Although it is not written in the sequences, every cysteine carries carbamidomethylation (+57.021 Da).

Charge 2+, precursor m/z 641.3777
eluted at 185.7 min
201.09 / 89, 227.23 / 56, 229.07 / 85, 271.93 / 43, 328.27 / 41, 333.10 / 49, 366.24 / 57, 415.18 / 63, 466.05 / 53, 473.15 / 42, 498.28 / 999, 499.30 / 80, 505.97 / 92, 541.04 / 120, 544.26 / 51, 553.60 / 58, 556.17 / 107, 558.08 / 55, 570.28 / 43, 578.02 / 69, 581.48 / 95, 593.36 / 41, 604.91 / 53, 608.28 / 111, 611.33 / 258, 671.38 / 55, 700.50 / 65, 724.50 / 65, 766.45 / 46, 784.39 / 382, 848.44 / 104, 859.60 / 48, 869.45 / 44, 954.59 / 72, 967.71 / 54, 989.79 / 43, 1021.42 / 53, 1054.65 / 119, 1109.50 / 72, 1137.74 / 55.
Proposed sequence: N[+0.9840]IVDDLIPLLR (probable)
Share of listed intensity explained: 60% | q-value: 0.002 | Measured neutral mass: 1280.741 Da | Order not shown by the fragments: N1-I2, P8-R11
Annotation:
498.28: y4
611.33: y5 +I
724.50: y6 +L
954.59: y8 +DD
229.07: b2 +N[+0.9840]I
328.27: b3 +V
558.08: b5 +DD
671.38: b6 +L
784.39: b7 +I
593.36: y5-18
541.04: b5-17
766.45: b7-18
201.09: a2
415.18: a4
499.30: y4 iso1

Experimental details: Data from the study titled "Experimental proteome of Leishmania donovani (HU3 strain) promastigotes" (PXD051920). The sample is from Leishmania donovani. Recorded for this sample: strain: HU3; material: promastigote cells; time: mid-logarithmic growth phase; medium: RPMI with 10% fetal bovine serum and hemin. The protease here was trypsin. Instrument = LTQ Orbitrap Velos. MS2 resolution: low (0.5 m/z tolerance).